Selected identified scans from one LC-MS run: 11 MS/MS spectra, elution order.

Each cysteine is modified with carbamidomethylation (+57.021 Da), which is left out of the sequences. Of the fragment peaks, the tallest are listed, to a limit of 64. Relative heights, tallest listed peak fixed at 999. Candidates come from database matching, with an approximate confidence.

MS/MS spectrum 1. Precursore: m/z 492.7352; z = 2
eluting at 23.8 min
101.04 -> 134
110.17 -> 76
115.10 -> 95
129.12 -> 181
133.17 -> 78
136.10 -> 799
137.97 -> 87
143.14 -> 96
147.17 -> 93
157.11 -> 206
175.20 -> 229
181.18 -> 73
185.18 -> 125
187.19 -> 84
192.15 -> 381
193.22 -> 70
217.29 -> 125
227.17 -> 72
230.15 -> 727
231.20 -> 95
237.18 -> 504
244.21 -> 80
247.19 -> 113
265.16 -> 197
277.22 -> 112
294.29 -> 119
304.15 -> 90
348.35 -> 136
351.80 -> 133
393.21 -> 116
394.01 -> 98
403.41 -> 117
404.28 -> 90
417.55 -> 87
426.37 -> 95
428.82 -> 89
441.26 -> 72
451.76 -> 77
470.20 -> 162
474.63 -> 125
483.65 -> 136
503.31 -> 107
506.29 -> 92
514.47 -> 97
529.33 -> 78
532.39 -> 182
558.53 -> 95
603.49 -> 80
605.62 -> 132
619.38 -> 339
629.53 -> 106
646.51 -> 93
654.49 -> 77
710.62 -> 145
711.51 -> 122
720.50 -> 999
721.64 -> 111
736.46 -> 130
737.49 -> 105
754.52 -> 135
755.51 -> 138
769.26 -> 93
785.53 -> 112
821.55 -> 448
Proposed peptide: YTTSEVER
Confidence: confident
Modified residues: none; Formula: C41H65N11O17; Precursor neutral mass: 983.456 Da
Ion assignments:
  175.20 y1+
  237.18 a2+
  247.19 b2-H2O+
  265.16 b2+
  304.15 y2+
  403.41 y3+
  532.39 y4+
  619.38 y5+
  720.50 y6+
  721.64 y6+ M+1
  821.55 y7+

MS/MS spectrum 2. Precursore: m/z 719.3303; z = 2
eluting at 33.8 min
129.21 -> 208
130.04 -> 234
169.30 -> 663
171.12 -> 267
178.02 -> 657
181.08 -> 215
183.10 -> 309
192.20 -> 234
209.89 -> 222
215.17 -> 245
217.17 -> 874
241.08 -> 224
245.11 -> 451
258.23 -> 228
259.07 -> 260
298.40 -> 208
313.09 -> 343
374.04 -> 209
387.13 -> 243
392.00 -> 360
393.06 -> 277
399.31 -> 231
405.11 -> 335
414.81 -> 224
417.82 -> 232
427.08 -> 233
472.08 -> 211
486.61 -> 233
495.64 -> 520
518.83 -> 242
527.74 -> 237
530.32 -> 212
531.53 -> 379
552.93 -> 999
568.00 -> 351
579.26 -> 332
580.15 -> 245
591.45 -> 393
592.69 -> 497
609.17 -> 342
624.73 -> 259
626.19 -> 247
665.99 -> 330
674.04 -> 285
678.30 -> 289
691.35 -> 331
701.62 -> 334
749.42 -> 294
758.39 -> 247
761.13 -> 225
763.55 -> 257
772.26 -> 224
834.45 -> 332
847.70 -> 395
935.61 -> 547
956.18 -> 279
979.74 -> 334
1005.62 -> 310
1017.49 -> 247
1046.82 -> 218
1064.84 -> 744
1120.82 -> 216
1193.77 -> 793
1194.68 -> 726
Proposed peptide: LMEETADGSVGSNK
Confidence: confident
Modified residues: none; Formula: C57H96N16O25S; Precursor neutral mass: 1436.646 Da
Ion assignments:
  129.21 y1-H2O+
  217.17 a2+
  245.11 b2+
  405.11 y4+
  417.82 y9++
  591.45 y6+
  763.55 y8+
  834.45 y9+
  935.61 y10+
  1064.84 y11+
  1193.77 y12+
  1194.68 y12+ M+1

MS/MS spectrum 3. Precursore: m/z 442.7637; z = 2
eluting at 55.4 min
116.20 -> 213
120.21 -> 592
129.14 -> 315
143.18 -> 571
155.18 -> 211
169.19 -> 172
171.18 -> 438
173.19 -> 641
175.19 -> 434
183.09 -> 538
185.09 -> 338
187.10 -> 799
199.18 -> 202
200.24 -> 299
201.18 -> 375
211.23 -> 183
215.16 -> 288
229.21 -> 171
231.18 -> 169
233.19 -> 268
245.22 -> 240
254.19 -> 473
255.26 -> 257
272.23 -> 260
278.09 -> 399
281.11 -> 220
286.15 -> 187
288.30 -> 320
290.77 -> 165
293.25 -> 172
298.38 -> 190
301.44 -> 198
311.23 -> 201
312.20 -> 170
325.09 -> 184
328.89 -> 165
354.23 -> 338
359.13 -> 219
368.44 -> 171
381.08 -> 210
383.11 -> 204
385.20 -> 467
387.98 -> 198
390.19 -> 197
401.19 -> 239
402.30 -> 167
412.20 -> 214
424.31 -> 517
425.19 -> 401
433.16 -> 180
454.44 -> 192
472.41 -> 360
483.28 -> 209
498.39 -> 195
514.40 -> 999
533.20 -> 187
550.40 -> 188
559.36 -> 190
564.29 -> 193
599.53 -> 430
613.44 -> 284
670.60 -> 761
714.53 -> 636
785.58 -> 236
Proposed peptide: DVATLPLR
Confidence: confident
Modified residues: none; Formula: C39H69N11O12; Precursor neutral mass: 883.513 Da
Ion assignments:
  175.19 y1+
  187.10 a2+
  215.16 b2+
  286.15 b3+
  288.30 y2+
  385.20 y3+ or y7++
  498.39 y4+
  599.53 y5+
  670.60 y6+

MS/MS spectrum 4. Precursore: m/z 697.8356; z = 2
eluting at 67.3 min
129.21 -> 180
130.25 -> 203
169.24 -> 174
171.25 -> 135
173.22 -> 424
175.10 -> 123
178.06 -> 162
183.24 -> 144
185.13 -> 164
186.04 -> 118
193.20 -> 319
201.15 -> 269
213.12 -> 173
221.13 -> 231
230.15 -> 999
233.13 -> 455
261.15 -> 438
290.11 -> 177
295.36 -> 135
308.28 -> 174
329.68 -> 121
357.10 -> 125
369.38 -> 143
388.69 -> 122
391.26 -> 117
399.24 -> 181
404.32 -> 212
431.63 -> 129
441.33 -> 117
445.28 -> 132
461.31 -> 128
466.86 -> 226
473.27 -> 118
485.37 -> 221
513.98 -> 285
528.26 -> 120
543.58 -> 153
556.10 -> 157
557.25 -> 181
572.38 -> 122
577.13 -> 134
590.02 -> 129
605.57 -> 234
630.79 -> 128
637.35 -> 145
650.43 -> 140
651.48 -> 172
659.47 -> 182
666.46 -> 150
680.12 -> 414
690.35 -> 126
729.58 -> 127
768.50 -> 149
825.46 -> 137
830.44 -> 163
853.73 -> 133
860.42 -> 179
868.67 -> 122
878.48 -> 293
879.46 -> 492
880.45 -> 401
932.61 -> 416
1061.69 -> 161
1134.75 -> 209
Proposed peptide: M[Oxidation]LSDPIADM[Oxidation]LTR
Confidence: fairly confident
Modified residues: oxidation on M1 and oxidation on M9; Formula: C57H99N15O21S2; Precursor neutral mass: 1393.657 Da
Ion assignments:
  175.10 y1+
  233.13 a2+
  261.15 b2+
  445.28 b4-H2O+
  466.86 y8++
  651.48 y5+
  932.61 y8+
  1134.75 y10+

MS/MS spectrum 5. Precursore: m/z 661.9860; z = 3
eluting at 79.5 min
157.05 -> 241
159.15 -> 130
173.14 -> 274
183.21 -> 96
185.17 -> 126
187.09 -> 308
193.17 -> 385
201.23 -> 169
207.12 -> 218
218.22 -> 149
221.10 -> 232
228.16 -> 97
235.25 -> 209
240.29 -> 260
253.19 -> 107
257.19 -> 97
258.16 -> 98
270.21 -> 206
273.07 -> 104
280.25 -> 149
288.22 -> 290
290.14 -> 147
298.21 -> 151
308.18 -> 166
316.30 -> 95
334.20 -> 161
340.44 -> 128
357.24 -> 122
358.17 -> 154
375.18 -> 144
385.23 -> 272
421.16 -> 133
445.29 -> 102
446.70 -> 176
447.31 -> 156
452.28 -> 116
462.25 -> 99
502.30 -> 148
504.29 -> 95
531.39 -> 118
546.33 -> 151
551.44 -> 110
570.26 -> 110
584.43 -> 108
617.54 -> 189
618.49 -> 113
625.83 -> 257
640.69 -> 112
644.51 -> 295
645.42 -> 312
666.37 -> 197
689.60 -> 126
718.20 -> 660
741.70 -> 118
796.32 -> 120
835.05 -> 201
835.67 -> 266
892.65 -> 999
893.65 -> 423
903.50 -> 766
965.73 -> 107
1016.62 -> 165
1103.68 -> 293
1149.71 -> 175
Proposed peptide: EWSFGEVEKPETINYR
Confidence: fairly confident
Modified residues: none; Formula: C90H130N22O29; Precursor neutral mass: 1982.936 Da
Ion assignments:
  159.15 imm. W
  288.22 a2+
  298.21 b2-H2O+
  316.30 b2+
  375.18 a3+
  385.23 b3-H2O+
  452.28 y3+
  666.37 y5+
  689.60 y11++
  718.20 y12++
  835.05 y14++
  892.65 y7+
  893.65 y7+ M+1
  1149.71 y9+

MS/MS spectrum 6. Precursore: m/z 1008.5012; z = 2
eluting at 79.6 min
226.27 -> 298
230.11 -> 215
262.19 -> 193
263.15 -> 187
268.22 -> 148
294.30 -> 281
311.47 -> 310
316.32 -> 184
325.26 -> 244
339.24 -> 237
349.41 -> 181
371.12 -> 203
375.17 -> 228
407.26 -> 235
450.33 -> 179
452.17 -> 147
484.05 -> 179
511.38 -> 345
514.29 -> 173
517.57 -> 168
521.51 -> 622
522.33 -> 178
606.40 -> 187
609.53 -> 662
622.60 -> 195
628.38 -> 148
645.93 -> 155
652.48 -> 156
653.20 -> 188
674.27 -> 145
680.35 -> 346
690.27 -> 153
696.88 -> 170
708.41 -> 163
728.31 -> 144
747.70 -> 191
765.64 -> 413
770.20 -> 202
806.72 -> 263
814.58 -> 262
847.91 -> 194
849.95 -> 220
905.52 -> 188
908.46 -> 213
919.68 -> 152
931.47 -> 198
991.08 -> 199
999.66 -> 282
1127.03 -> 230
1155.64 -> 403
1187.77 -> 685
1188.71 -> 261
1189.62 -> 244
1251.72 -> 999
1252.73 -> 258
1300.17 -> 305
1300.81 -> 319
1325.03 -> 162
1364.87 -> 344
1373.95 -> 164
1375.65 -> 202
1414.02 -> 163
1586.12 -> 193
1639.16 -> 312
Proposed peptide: EALGPALIGM[Oxidation]DASEQAAIDK
Confidence: fairly confident
Modified residues: oxidation on M10; Formula: C85H142N22O32S; Precursor neutral mass: 2014.988 Da
Ion assignments:
  262.19 y2+
  371.12 b4+
  375.17 y3+
  450.33 b5-H2O+
  511.38 a6+
  517.57 y5+
  521.51 b6-H2O+
  522.33 b6-H2O+ M+1
  628.38 y6-NH3+
  652.48 b7+
  747.70 b8-H2O+
  765.64 b8+
  999.66 prec-H2O++
  1155.64 b12+
  1251.72 y12+
  1252.73 y12+ M+1
  1364.87 y13+

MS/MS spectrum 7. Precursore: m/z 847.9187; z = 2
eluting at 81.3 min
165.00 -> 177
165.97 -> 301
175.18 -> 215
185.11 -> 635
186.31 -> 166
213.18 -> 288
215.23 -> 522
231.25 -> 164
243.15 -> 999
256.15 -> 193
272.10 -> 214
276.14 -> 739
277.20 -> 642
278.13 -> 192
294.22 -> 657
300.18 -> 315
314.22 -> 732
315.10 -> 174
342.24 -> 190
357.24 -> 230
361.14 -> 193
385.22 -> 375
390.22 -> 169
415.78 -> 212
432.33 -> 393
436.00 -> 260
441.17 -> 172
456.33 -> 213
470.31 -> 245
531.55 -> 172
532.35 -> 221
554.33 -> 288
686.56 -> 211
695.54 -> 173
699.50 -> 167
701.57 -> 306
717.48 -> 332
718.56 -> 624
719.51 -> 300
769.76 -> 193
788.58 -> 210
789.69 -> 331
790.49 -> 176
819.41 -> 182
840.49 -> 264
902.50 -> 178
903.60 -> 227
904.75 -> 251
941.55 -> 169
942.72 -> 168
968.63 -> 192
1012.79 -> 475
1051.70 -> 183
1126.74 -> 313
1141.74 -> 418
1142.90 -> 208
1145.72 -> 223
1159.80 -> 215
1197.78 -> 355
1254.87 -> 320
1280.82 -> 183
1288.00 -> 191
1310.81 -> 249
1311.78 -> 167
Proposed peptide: IEAALADKEAELM[Oxidation]QF
Confidence: confident
Modified residues: oxidation on M13; Formula: C74H119N17O26S; Precursor neutral mass: 1693.823 Da
Ion assignments:
  165.97 y1+
  215.23 a2+
  243.15 b2+
  276.14 y2-H2O+
  294.22 y2+
  314.22 b3+
  357.24 a4+
  385.22 b4+
  441.17 y3+
  470.31 a5+
  554.33 y4+
  701.57 b13++
  941.55 b9+
  1012.79 b10+
  1126.74 y9+
  1141.74 b11+
  1142.90 b11+ M+1
  1197.78 y10+
  1254.87 b12+
  1310.81 y11+
  1311.78 y11+ M+1

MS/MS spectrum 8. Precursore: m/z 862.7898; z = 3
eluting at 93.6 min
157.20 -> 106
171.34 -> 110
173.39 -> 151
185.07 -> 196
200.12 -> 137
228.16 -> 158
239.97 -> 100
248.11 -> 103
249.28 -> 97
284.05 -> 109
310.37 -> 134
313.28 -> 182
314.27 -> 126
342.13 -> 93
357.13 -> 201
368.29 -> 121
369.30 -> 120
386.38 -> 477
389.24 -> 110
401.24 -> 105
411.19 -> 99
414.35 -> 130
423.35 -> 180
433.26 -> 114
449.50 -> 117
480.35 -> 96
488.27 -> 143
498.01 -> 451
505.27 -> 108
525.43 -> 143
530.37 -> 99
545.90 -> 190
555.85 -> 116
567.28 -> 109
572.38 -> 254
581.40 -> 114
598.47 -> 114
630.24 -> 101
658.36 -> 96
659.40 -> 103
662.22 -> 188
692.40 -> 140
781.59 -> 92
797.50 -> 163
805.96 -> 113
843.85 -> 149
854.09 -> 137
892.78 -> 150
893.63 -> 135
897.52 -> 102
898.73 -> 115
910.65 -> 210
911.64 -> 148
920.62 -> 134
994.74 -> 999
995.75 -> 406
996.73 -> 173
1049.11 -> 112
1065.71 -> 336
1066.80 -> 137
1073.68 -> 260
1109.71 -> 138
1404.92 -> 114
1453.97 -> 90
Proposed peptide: LAGAQGANNIYFTTVAPPLDSVPAAK
Confidence: fairly confident
Modified residues: none; Formula: C117H184N30O36; Precursor neutral mass: 2585.348 Da
Ion assignments:
  157.20 a2+ or b4++
  313.28 b4+
  368.29 y4-H2O+
  386.38 y4+
  423.35 b5-H2O+
  449.50 y9++
  480.35 b6-H2O+
  498.01 y10++
  572.38 y6+
  797.50 b9+
  897.52 y9+
  910.65 b10+
  911.64 b10+ M+1
  994.74 y10+
  995.75 y10+ M+1
  1065.71 y11+
  1066.80 y11+ M+1
  1073.68 b11+ or y21++

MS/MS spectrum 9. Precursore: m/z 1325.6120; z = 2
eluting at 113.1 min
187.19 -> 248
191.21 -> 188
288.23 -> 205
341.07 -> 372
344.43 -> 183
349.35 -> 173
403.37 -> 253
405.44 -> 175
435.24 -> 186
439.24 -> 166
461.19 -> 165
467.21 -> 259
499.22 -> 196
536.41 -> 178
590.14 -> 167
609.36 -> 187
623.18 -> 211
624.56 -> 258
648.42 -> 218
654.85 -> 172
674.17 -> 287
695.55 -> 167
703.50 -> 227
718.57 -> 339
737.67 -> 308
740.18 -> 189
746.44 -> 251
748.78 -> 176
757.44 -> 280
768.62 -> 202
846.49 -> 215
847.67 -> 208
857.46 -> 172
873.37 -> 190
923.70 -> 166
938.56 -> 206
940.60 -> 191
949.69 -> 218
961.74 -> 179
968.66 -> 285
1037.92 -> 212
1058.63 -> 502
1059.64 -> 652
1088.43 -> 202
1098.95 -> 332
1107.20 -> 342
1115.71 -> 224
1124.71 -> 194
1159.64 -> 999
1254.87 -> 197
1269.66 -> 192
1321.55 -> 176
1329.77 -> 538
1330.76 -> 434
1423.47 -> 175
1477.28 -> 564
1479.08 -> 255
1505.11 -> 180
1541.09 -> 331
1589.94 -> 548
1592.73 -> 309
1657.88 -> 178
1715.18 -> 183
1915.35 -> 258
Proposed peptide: EATGFDDPDILFGITPDEAAGDEVR
Confidence: fairly confident
Modified residues: none; Formula: C115H172N28O44; Precursor neutral mass: 2649.209 Da
Ion assignments:
  403.37 y3+
  846.49 y8+
  961.74 y9+
  1058.63 y10+
  1159.64 y11+
  1329.77 y13+
  1330.76 y13+ M+1
  1589.94 y15+
  1592.73 b15+

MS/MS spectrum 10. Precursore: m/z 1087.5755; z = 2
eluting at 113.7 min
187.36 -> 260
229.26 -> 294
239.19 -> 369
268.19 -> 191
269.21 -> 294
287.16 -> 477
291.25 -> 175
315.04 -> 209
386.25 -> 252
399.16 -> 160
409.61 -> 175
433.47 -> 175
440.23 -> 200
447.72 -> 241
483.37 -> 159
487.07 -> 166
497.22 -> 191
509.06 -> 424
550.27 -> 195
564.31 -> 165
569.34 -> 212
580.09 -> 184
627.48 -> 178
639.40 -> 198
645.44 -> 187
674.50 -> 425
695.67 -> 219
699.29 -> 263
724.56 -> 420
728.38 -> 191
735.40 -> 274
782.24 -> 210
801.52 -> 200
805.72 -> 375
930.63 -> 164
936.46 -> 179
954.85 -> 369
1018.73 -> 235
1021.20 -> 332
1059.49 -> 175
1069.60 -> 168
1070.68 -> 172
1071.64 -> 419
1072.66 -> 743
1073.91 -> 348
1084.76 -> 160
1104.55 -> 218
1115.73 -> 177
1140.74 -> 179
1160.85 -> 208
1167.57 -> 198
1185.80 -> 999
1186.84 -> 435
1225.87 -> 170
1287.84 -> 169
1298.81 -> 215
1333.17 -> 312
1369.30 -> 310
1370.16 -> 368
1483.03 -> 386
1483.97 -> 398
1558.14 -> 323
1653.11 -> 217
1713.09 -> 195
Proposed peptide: DAGYATILALNPDGSVNILTR
Confidence: fairly confident
Modified residues: none; Formula: C95H156N26O32; Precursor neutral mass: 2173.136 Da
Ion assignments:
  187.36 b2+
  674.50 b7-H2O+
  805.72 b8+
  1071.64 y10+
  1185.80 y11+
  1186.84 y11+ M+1
  1287.84 a13+
  1298.81 y12+ or b13-NH3+
  1370.16 y13+
  1483.03 y14+
  1483.97 y14+ M+1

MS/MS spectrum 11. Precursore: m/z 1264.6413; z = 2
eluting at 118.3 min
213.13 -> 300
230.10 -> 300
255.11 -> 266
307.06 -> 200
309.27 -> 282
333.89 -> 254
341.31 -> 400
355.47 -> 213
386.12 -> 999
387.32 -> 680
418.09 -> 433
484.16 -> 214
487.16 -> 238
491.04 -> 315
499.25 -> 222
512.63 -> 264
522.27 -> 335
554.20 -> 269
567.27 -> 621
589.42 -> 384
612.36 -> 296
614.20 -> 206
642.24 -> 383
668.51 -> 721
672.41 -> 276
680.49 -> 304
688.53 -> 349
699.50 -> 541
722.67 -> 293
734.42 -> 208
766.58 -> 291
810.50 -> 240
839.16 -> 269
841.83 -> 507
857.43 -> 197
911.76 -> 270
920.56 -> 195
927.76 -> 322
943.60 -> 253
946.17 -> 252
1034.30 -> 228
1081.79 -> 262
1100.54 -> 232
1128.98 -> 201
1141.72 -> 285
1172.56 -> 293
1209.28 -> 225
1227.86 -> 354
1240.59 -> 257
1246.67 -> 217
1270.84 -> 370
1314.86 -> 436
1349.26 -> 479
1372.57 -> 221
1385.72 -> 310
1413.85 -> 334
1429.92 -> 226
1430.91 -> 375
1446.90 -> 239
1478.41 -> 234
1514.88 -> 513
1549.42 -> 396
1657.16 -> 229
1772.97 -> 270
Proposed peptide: DAYVYLFNLDSTGEVTQILPNR
Confidence: fairly confident
Modified residues: none; Formula: C114H174N28O37; Precursor neutral mass: 2527.268 Da
Ion assignments:
  386.12 y3+
  499.25 y4+
  612.36 b5+
  722.67 y6-H2O+
  841.83 y7+
  1081.79 b9-H2O+
  1227.86 y11+
  1314.86 y12+
  1429.92 y13+
  1657.16 y15+

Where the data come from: The proteins were cleaved with trypsin. Fragmentation: HCD. The fragment scans are low resolution (about ±0.5 m/z).